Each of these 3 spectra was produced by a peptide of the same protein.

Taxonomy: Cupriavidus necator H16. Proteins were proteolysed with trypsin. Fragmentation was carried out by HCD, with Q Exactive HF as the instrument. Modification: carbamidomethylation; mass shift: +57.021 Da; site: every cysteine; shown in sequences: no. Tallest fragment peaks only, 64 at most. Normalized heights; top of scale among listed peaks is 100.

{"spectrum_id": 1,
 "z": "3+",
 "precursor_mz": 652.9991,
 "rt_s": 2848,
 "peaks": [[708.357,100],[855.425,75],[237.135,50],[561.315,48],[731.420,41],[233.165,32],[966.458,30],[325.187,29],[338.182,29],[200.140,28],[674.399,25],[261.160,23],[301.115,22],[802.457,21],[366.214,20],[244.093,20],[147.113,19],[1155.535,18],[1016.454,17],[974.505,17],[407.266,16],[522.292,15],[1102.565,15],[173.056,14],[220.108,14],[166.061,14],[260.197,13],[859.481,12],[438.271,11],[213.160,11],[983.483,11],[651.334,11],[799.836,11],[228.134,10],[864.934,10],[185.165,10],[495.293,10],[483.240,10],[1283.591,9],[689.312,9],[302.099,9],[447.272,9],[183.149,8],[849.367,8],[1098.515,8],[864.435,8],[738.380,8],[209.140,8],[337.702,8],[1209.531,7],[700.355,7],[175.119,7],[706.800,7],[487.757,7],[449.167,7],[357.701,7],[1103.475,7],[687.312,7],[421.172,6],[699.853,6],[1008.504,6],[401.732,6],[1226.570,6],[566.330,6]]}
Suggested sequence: VHPINIGAGDQFGEDFLK (prob. 0.99)
Fragment annotation:
y6: 708.357
y7: 855.425
b2: 237.135
b5: 561.315
b7: 731.420
int FL-CO: 233.165
y8-NH3: 966.458
int PIN: 325.187
int IN-CO: 200.140
b6: 674.399
int FL: 261.160
int GDQ: 301.115
b8: 802.457
b7++: 366.214
int DQ: 244.093
y1: 147.113
y10: 1155.535
b10: 974.505
y3: 407.266
y4: 522.292
b11: 1102.565
int GD: 173.056
y2: 260.197
b9: 859.481
int PINI: 438.271
y8: 983.483
y5: 651.334
int IN: 228.134
int PINIG: 495.293
y8-H2O++: 483.240
y12: 1283.591
int GED: 302.099
b4: 447.272
y9: 1098.515
a2: 209.140
b6++: 337.702
b10++: 487.757
int FGED: 449.167
b7-NH3++: 357.701
b8++: 401.732
y11: 1226.570
int PINIGA: 566.330

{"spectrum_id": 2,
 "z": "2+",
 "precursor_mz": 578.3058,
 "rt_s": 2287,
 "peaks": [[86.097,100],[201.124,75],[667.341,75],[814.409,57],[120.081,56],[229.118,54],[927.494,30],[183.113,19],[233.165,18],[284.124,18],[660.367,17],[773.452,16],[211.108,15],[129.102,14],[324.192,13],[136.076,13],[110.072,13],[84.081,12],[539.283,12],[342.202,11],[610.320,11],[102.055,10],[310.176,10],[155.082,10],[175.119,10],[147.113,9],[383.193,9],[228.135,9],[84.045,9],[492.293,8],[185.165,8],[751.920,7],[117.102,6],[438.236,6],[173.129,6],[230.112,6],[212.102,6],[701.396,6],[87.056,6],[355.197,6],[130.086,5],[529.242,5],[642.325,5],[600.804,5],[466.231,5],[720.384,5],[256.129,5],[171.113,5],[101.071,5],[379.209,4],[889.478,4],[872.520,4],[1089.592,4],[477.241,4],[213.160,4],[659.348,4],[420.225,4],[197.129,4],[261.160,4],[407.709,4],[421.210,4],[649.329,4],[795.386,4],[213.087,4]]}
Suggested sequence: EVLFGATQYK (prob. 0.99)
Fragment annotation:
immonium L/I: 86.097
a2: 201.124
y6: 667.341
y7: 814.409
immonium F: 120.081
b2: 229.118
y8: 927.494
int LF-CO: 233.165
b2-H2O: 211.108
y1-H2O: 129.102
b3-H2O: 324.192
immonium Y: 136.076
immonium K-NH3: 84.081
y4: 539.283
b3: 342.202
y5: 610.320
a1: 102.055
y2: 310.176
y1: 147.113
immonium E-H2O: 84.045
int VL-CO: 185.165
y3: 438.236
int TQ: 230.112
int TQ-H2O: 212.102
y1-NH3: 130.086
immonium Q: 101.071
int VL: 213.160
y3-H2O: 420.225
int LF: 261.160
y7++: 407.709
y3-NH3: 421.210
y6-H2O: 649.329

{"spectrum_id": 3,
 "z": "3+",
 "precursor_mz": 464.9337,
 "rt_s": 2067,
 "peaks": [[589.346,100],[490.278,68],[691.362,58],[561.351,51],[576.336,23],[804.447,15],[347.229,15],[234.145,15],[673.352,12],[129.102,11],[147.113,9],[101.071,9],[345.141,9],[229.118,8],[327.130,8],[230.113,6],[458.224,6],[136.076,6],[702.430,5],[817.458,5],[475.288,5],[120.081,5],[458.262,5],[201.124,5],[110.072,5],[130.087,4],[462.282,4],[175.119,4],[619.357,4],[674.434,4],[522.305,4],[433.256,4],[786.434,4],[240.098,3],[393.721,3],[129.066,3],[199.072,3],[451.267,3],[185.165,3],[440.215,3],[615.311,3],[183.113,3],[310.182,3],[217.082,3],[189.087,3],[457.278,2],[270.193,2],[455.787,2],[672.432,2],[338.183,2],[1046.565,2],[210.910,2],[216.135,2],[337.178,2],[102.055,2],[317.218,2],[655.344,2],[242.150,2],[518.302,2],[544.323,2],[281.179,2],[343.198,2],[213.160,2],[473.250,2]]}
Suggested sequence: RLYGVIDTQLSK (prob. 0.99)
Fragment annotation:
b5: 589.346
b4: 490.278
y6: 691.362
a5: 561.351
y5: 576.336
y7: 804.447
y3: 347.229
y2: 234.145
y6-H2O: 673.352
y1-H2O: 129.102
y1: 147.113
immonium Q: 101.071
int DTQ: 345.141
int ID: 229.118
int DTQ-H2O: 327.130
int TQ: 230.113
int IDTQ: 458.224
immonium Y: 136.076
b6: 702.430
b7: 817.458
y4: 475.288
y4-NH3: 458.262
int LS: 201.124
y1-NH3: 130.087
a4: 462.282
a6: 674.434
b3: 433.256
y7-H2O: 786.434
y7-H2O++: 393.721
int DT-H2O: 199.072
int VI-CO: 185.165
int LS-H2O: 183.113
int DT: 217.082
int DT-CO: 189.087
y4-H2O: 457.278
b2: 270.193
b9: 1046.565
y2-H2O: 216.135
y6-H2O++: 337.178
int QL: 242.150
int TQL: 343.198
int VI: 213.160
b4-NH3: 473.250

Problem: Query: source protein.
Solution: Glutathione S-transferase (H16_A1090, Q0KCP0).

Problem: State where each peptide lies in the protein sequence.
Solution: VHPINIGAGDQFGEDFLK (28-45), RLYGVIDTQLSK (138-149), EVLFGATQYK (219-228).

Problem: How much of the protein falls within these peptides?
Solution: 17%, that is 40 of 230 residues.